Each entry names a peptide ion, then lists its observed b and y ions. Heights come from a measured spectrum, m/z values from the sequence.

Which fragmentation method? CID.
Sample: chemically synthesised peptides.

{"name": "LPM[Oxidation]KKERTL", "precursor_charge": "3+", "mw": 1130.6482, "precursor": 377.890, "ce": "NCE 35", "ms2": [[372.210, 6, "b6^2"], [450.260, 1, "b7^2"], [461.263, 7, "y7^2"], [500.784, 4, "b8^2"], [509.789, 100, "y8^2"]]}

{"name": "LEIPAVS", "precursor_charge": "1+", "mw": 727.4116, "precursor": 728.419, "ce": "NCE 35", "ms2": [[356.218, 1, "b3"], [373.208, 66, "y4"], [486.292, 9, "y5"], [524.308, 6, "b5"], [615.335, 1, "y6"], [623.376, 100, "b6"]]}

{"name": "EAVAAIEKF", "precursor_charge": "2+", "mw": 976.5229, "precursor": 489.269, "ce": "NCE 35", "ms2": [[166.086, 57, "y1"], [201.087, 10, "b2"], [294.181, 31, "y2"], [300.155, 7, "b3"], [339.695, 2, "y6^2"], [371.193, 10, "b4"], [389.229, 11, "y7^2"], [406.729, 39, "b8^2"], [423.224, 100, "y3"], [424.747, 21, "y8^2"], [442.230, 10, "b5"], [536.308, 85, "y4"], [555.314, 6, "b6"], [607.345, 45, "y5"], [678.382, 37, "y6"], [684.356, 11, "b7"], [777.451, 13, "y7"], [812.451, 55, "b8"]]}

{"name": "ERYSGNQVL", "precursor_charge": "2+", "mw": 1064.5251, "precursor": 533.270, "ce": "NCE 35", "ms2": [[231.170, 6, "y2"], [286.151, 2, "b2"], [359.229, 2, "y3"], [418.188, 16, "b7^2"], [449.214, 3, "b3"], [467.723, 100, "b8^2"], [617.325, 2, "y6"], [707.311, 2, "b6"], [780.389, 2, "y7"], [835.369, 19, "b7"], [934.438, 6, "b8"]]}

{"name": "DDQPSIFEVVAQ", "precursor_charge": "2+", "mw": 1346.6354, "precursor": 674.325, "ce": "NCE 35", "ms2": [[218.114, 11, "y2"], [231.061, 1, "b2"], [317.182, 13, "y3"], [359.120, 7, "b3"], [416.250, 20, "y4"], [456.173, 1, "b4"], [543.205, 5, "b5"], [545.293, 25, "y5"], [656.289, 64, "b6"], [692.361, 100, "y6"], [803.357, 24, "b7"], [805.445, 6, "y7"], [892.477, 2, "y8"], [932.400, 30, "b8"], [989.530, 29, "y9"], [1031.468, 31, "b9"], [1130.536, 36, "b10"], [1201.573, 23, "b11"]]}

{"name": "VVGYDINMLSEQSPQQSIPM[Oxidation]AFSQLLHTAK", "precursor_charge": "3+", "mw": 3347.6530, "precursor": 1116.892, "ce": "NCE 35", "ms2": [[319.198, 2, "y3"], [405.745, 1, "y7^2"], [419.229, 1, "b4"], [449.261, 2, "y8^2"], [456.257, 7, "y4"], [522.795, 4, "y9^2"], [534.256, 4, "b5"], [558.314, 4, "y10^2"], [569.341, 4, "y5"], [647.340, 9, "b6"], [680.358, 95, "y12^2"], [682.425, 5, "y6"], [736.900, 10, "y13^2"], [761.383, 6, "b7"], [780.416, 13, "y14^2"], [810.483, 5, "y7"], [844.445, 10, "y15^2"], [892.423, 9, "b8"], [897.515, 24, "y8"], [908.475, 4, "y16^2"], [957.001, 78, "y17^2"], [1000.517, 79, "y18^2"], [1005.507, 18, "b9"], [1044.584, 22, "y9"], [1064.546, 37, "y19^2"], [1092.539, 6, "b10"], [1129.068, 7, "y20^2"], [1172.584, 100, "y21^2"], [1221.582, 12, "b11"], [1229.126, 65, "y22^2"], [1262.656, 5, "y11"], [1294.646, 40, "y23^2"], [1349.641, 17, "b12"], [1351.667, 64, "y24^2"], [1359.709, 46, "y12"], [1408.209, 8, "y25^2"], [1436.673, 15, "b13"], [1465.723, 40, "y26^2"], [1472.793, 4, "y13"], [1515.739, 3, "b27^2"], [1533.725, 3, "b14"], [1547.255, 7, "y27^2"], [1559.825, 4, "y14"], [1566.262, 4, "b28^2"], [1575.765, 38, "y28^2"], [1601.781, 5, "b29^2"], [1625.300, 2, "y29^2"], [1661.784, 3, "b15"], [1687.884, 3, "y15"], [1789.843, 2, "b16"], [1815.942, 1, "y16"], [1876.875, 1, "b17"], [1989.959, 12, "b18"]]}

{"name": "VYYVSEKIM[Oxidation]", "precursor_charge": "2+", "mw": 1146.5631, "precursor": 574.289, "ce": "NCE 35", "ms2": [[166.053, 2, "y1"], [263.139, 39, "b2"], [279.137, 3, "y2"], [407.232, 10, "y3"], [426.202, 40, "b3"], [435.224, 1, "b7^2"], [443.223, 20, "y7^2"], [525.271, 44, "b4"], [536.275, 24, "y4"], [612.303, 6, "b5"], [623.307, 86, "y5"], [722.375, 48, "y6"], [741.345, 5, "b6"], [869.440, 2, "b7"], [885.439, 100, "y7"], [982.524, 16, "b8"], [1048.502, 1, "y8"]]}

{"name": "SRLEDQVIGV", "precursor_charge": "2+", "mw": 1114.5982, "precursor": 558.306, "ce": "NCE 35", "ms2": [[175.108, 13, "y2"], [244.140, 2, "b2"], [288.192, 19, "y3"], [357.224, 2, "b3"], [387.260, 3, "y4"], [414.714, 21, "b7^2"], [471.256, 100, "b8^2"], [486.267, 10, "b4"], [499.767, 50, "b9^2"], [515.319, 3, "y5"], [601.294, 4, "b5"], [630.346, 2, "y6"], [729.353, 6, "b6"], [828.421, 63, "b7"], [872.472, 2, "y8"], [941.505, 62, "b8"], [998.527, 6, "b9"]]}

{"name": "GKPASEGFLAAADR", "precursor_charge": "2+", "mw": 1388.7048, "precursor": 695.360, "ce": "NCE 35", "ms2": [[361.183, 2, "y3"], [432.220, 5, "y4"], [503.257, 8, "y5"], [570.288, 3, "b6"], [602.801, 100, "y12^2"], [616.341, 6, "y6"], [627.310, 4, "b7"], [763.410, 3, "y7"], [774.378, 2, "b8"], [820.431, 12, "y8"], [887.462, 2, "b9"], [949.474, 5, "y9"], [958.499, 3, "b10"], [1029.536, 1, "b11"], [1036.506, 10, "y10"], [1107.543, 3, "y11"], [1204.596, 19, "y12"], [1215.600, 3, "b13"]]}

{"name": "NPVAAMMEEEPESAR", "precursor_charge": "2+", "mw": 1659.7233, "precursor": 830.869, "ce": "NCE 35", "ms2": [[311.171, 6, "b3"], [333.188, 4, "y3"], [382.208, 7, "b4"], [453.246, 14, "b5"], [462.231, 3, "y4"], [539.229, 3, "y9^2"], [559.283, 100, "y5"], [584.286, 22, "b6"], [640.268, 3, "y11^2"], [675.787, 3, "y12^2"], [688.326, 46, "y6"], [715.327, 23, "b7"], [725.321, 5, "y13^2"], [773.847, 11, "y14^2"], [817.369, 26, "y7"], [844.369, 14, "b8"], [946.411, 43, "y8"], [973.412, 32, "b9"], [1077.452, 43, "y9"], [1102.454, 75, "b10"], [1199.507, 2, "b11"], [1208.492, 31, "y10"], [1279.529, 28, "y11"], [1328.550, 4, "b12"], [1350.566, 22, "y12"], [1415.582, 3, "b13"], [1449.635, 1, "y13"], [1486.619, 5, "b14"]]}

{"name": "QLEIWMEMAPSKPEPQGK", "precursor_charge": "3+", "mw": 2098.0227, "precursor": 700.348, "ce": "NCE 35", "ms2": [[242.150, 4, "b2"], [328.174, 4, "y6^2"], [371.193, 8, "b3"], [392.222, 4, "y7^2"], [429.246, 10, "y4"], [435.738, 4, "y8^2"], [484.277, 17, "b4"], [519.783, 12, "y10^2"], [558.288, 10, "y5"], [585.303, 21, "y11^2"], [649.824, 29, "y12^2"], [655.341, 37, "y6"], [670.356, 37, "b5"], [715.344, 44, "y13^2"], [722.852, 10, "b12^2"], [771.378, 10, "b13^2"], [783.436, 10, "y7"], [801.396, 6, "b6"], [808.384, 100, "y14^2"], [835.899, 21, "b14^2"], [864.926, 17, "y15^2"], [870.468, 6, "y8"], [884.426, 15, "b15^2"], [929.447, 56, "y16^2"], [930.439, 6, "b7"], [948.455, 13, "b16^2"], [967.521, 25, "y9"], [976.966, 17, "b17^2"], [985.989, 10, "y17^2"], [1038.558, 4, "y10"], [1132.517, 4, "b9"]]}

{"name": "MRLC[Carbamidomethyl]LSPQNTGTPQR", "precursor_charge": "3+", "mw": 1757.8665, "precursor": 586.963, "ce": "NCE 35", "ms2": [[175.119, 2, "y1"], [200.619, 4, "y3^2"], [288.149, 4, "b2"], [337.677, 2, "b5^2"], [381.193, 16, "b6^2"], [387.199, 5, "y7^2"], [400.230, 25, "y3"], [401.233, 7, "b3"], [429.720, 4, "b7^2"], [451.228, 2, "y8^2"], [493.749, 23, "b8^2"], [499.754, 59, "y9^2"], [501.278, 14, "y4"], [543.270, 27, "y10^2"], [550.771, 34, "b9^2"], [558.299, 54, "y5"], [561.264, 5, "b4"], [599.812, 4, "y11^2"], [601.294, 46, "b10^2"], [629.805, 5, "b11^2"], [659.347, 16, "y6"], [674.348, 23, "b5"], [680.329, 21, "b12^2"], [736.370, 5, "y13^2"], [761.380, 100, "b6"], [773.390, 21, "y7"], [792.885, 9, "b14^2"], [814.420, 7, "y14^2"], [901.449, 2, "y8"], [986.491, 11, "b8"], [998.501, 9, "y9"], [1100.534, 4, "b9"]]}